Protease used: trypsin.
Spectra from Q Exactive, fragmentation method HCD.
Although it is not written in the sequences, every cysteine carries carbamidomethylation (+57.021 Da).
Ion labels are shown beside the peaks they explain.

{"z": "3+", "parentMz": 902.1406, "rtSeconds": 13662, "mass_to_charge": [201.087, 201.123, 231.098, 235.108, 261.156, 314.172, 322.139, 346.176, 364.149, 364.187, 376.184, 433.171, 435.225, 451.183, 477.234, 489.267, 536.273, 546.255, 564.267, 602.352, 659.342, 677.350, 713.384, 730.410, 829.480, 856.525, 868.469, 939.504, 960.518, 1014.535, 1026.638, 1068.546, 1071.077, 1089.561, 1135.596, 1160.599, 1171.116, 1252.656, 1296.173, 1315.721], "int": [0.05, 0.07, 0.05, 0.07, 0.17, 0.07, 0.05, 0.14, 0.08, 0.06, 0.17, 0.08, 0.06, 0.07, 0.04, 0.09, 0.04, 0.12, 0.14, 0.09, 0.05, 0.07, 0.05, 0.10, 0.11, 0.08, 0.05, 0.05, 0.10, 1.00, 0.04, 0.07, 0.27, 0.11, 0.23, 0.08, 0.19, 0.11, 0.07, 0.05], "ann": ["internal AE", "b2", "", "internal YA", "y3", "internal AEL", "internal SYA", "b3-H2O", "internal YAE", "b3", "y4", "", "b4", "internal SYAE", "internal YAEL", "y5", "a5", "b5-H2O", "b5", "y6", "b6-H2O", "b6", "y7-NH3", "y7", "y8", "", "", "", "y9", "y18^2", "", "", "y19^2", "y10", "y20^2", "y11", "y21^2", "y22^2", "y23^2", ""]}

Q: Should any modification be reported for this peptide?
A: None.

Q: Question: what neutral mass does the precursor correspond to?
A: The value is 2703.400 Da, the product of (m/z − 1.00728) and 3.

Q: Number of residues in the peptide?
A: It contains 24 residues.

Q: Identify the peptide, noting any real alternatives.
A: {"LSYAELPFRPEQLAEMVQLIDGGK": "99%"}